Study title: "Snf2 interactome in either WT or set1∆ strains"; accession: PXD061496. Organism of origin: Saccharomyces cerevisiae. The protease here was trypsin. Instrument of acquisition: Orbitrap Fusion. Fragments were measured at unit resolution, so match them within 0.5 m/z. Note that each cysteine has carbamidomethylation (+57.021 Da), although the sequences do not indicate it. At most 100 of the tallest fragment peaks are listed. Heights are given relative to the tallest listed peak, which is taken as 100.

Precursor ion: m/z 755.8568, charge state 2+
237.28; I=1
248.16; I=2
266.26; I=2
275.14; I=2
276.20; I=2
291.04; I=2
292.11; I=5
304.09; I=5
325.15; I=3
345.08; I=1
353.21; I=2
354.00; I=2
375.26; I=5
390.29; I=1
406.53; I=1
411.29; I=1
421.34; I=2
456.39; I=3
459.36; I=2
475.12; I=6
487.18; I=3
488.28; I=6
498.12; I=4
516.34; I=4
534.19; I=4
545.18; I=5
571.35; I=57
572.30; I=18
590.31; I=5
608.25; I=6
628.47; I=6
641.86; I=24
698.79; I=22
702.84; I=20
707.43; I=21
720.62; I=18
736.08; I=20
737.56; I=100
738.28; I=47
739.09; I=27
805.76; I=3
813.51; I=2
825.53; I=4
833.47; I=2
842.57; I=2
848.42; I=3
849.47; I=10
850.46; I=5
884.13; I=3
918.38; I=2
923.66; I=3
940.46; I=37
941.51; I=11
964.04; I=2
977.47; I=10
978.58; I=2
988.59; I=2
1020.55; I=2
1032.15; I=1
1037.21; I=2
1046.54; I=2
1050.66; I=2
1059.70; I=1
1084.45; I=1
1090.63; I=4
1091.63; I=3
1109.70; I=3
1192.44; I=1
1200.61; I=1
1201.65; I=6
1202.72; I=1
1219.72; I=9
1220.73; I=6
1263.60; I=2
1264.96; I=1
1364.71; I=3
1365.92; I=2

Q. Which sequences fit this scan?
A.
* YQT[Formyl]IQYDPPETK | 90%

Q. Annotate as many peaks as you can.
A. 248.16 is y2; 275.14 is b2-NH3; 292.11 is b2; 421.34 is b3; 456.39 is y4-H2O; 516.34 is b4-H2O; 534.19 is b4; 571.35 is y5; 572.30 is y5 M+1; 825.53 is b6; 849.47 is y7; 850.46 is y7 M+1; 940.46 is b7; 941.51 is b7 M+1; 977.47 is y8; 978.58 is y8 M+1; 1090.63 is y9; 1091.63 is y9 M+1; 1201.65 is y10-H2O; 1202.72 is y10-H2O M+1; 1219.72 is y10; 1220.73 is y10 M+1; 1263.60 is b10; 1364.71 is b11

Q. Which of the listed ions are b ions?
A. b2, b3, b4, b6, b7, b10 and b11.